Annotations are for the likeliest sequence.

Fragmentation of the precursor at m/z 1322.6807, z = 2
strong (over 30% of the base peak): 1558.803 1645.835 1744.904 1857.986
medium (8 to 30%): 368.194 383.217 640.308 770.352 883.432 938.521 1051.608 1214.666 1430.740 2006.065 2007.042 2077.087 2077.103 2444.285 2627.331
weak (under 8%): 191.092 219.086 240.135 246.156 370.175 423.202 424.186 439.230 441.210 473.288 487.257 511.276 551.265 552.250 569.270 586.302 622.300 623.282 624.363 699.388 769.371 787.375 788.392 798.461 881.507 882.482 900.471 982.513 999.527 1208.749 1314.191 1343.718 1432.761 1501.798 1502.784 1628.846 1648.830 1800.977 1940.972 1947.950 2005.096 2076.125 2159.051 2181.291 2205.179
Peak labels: y2 +AR = 246.156; y3 +H = 383.217; y4 +Q = 511.276; y5 +L = 624.363; y8 +GTV = 881.507; y9 +G = 938.521; y10 +L = 1051.608; y11 +Y = 1214.666; y12 +E = 1343.718; y13 +S = 1430.740; y14 +A = 1501.798; y15 +G = 1558.803; y16 +S = 1645.835; y17 +V = 1744.904; y18 +L = 1857.986; y20 +AF = 2076.125; b4 = 370.175; b5 +A = 441.210; b6 +Q = 569.270; b7 +A = 640.308; b8 +F = 787.375; b9 +L = 900.471; b10 +V = 999.527; b5-H2O = 423.202; b5-NH3 = 424.186; b6-H2O = 551.265; b6-NH3 = 552.250; b7-H2O = 622.300; b7-NH3 = 623.282; b8-H2O = 769.371; b8-NH3 = 770.352; b9-NH3 = 883.432; b10-NH3 = 982.513; int. PAA = 240.135; int. PAAQ = 368.194; int. PAAQA = 439.230; int. PAAQAF = 586.302
Candidates, best first:
1) NSPAAQAFLVSGASEYLGGTVLQHAR, 0.99
Monoisotopic mass: 2643.3405 Da | Precursor error: +2.4 ppm | Share of listed intensity explained: 74% | Bonds covered: 19 of 25 | From protein: Demethylspheroidene O-methyltransferase (crtF1, A0ABY3YU44) | Position in protein: 83-108 | Species: Streptomyces rimosus | Measured neutral mass: 2643.347 Da | Order not shown by the fragments: N1-A4, G19-V21, A25-R26

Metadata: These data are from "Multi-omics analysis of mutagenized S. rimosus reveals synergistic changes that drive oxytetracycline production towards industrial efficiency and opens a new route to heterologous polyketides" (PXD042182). Taxon: Streptomyces rimosus subsp. rimosus. Proteins were digested with trypsin. Acquired on Q Exactive HF. Fragment m/z values are singly charged equivalents where a charge could be assigned, and as recorded otherwise.